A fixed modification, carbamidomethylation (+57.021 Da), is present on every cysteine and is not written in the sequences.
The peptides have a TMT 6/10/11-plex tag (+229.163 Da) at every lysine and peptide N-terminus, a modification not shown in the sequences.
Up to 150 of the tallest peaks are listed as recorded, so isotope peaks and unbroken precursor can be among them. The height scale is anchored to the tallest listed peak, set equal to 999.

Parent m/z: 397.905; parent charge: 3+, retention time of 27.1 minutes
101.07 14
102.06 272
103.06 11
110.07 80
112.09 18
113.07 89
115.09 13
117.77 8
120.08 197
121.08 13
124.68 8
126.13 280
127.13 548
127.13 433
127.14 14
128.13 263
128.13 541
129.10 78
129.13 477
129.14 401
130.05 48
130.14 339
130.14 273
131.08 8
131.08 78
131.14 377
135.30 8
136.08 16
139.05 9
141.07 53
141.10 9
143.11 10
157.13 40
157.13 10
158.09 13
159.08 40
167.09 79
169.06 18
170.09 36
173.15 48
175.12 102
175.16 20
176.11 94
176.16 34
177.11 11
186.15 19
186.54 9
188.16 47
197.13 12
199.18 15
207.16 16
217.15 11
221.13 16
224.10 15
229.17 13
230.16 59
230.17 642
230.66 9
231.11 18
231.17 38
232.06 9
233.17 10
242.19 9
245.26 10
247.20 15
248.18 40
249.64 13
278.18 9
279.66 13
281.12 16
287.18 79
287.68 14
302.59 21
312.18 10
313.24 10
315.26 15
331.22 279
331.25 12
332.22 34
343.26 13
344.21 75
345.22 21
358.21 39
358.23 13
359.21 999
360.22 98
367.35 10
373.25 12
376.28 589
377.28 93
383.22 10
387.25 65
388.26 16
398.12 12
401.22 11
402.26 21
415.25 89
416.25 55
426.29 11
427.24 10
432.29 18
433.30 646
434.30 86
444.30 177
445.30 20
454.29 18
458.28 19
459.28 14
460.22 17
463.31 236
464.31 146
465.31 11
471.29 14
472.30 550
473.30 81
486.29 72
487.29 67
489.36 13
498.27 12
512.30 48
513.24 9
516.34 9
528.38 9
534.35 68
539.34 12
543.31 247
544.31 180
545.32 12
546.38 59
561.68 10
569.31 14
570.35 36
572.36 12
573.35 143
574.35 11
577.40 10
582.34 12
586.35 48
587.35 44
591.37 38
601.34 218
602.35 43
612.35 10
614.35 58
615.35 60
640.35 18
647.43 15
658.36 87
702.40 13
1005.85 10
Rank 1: ELEGTGK 99%
Modifications: only the fixed ones
Elemental formula: C46[13C]8H92N10[15N]2O17
Backbone bonds with an ion: 6 of 6
Species: Mus musculus
Order not shown by the fragments: none
What each peak is: y1 +K = 376.28 | y2 +G = 433.30 | y2++ = 217.15 | y3 +T = 534.35 | y4 +G = 591.37 | b1 +E = 359.21 | b2 +L = 472.30 | b3 +E = 601.34 | b4 +G = 658.36 | y3-H2O = 516.34 | y4-H2O++ = 287.18 | y5-H2O = 702.40 | b2-H2O = 454.29 | b4-H2O = 640.35 | a1 = 331.22 | a2 = 444.30 | a3 = 573.35 | internal GT-CO = 131.08 | internal GT-H2O = 141.07 | internal GT = 159.08 | imm E = 102.06 | intact tag = 230.17 | reporter ion = 126.13 | reporter ion = 127.13 | reporter ion = 127.13 | reporter ion = 127.14 | reporter ion = 128.13 | reporter ion = 128.13 | reporter ion = 129.13 | reporter ion = 129.14 | reporter ion = 130.14 | reporter ion = 130.14 | reporter ion = 131.14 | imm E iso1 = 103.06 | intact tag iso1 = 231.17 | y4-H2O++ iso1 = 287.68 | a1 iso1 = 332.22 | b1 iso1 = 360.22 | y1 iso1 = 377.28 | y2 iso1 = 434.30 | a2 iso1 = 445.30 | b2 iso1 = 473.30 | a3 iso1 = 574.35 | b3 iso1 = 602.35

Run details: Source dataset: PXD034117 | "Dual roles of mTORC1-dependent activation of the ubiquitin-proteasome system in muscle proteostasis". This sample is of Mus musculus origin. Proteomics of mouse muscle with chronic mTORC1 stimulation through muscle-specific Tsc1 deletion, with or without PKB/Akt stimulation, compared with controls. The study tests how mTORC1 drives ubiquitin-proteasome system stimulation and muscle atrophy. Sample conditions: material: skeletal muscle. Enzymatic digestion was performed using trypsin. Spectrometer: Q Exactive HF.